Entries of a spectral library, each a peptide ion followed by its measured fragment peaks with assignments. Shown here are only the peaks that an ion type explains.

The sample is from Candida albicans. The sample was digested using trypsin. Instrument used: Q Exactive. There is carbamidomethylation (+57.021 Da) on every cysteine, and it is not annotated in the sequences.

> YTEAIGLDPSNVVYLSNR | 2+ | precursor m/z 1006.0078
201.087(1.8) internal EA; 231.098(1.8) internal TE; 237.123(2.2) a2; 247.107(3.3) b2-H2O;
265.119(5.5) b2; 302.134(4.1) internal TEA; 376.151(5.0) b3-H2O; 376.196(3.0) y3;
394.163(4.3) b3; 447.191(3.6) b4-H2O; 465.198(11.3) b4; 489.280(2.3) y4;
560.275(1.3) b5-H2O; 617.296(2.7) b6-H2O; 652.343(6.5) y5; 751.417(3.4) y6;
850.475(1.8) y7; 863.421(1.5) b8; 964.520(1.6) y8; 1051.552(1.5) y9;
1130.595(1.7) y10-H2O; 1131.583(3.4) y10-NH3; 1148.607(100.0) y10; 1246.614(1.6) y11-NH3;
1263.637(22.6) y11; 1376.713(6.1) y12; 1433.740(50.5) y13; 1546.828(3.6) y14;
1547.822(6.0) y14 iso1; 1617.879(1.7) y15
Chance of being right: 0.99